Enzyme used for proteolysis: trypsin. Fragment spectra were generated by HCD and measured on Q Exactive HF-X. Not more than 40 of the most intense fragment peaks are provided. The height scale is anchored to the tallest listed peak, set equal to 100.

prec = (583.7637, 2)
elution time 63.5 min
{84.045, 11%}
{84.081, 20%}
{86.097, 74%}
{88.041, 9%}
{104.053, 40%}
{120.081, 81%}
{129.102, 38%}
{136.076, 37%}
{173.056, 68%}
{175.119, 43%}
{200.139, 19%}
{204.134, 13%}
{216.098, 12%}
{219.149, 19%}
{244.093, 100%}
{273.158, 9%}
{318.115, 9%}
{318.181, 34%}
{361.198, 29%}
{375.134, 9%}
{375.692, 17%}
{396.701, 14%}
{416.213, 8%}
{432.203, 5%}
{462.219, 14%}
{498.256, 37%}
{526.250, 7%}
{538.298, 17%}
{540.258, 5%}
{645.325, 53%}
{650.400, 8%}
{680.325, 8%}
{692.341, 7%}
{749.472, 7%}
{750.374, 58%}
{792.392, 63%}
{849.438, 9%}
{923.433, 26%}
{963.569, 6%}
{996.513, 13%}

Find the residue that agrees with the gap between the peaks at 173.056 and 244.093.
Delta = 71.037; match: alanine (A) (residue mass 71.037).

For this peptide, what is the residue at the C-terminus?
Arginine, i.e. R.

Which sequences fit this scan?
DGAMFFHWR
Certainty: high

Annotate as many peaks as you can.
88.041	a1
104.053	imm. M
120.081	imm. F
173.056	b2
175.119	y1
216.098	a3
244.093	b3
361.198	y2
375.134	b4
396.701	y5^2+
432.203	internal FFH
462.219	y6^2+
498.256	y3
526.250	y8^2+
645.325	y4
792.392	y5
923.433	y6

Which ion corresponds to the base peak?
For m/z 244.093, the assignment is b3: the first 3 residues (DGA), charge 1+.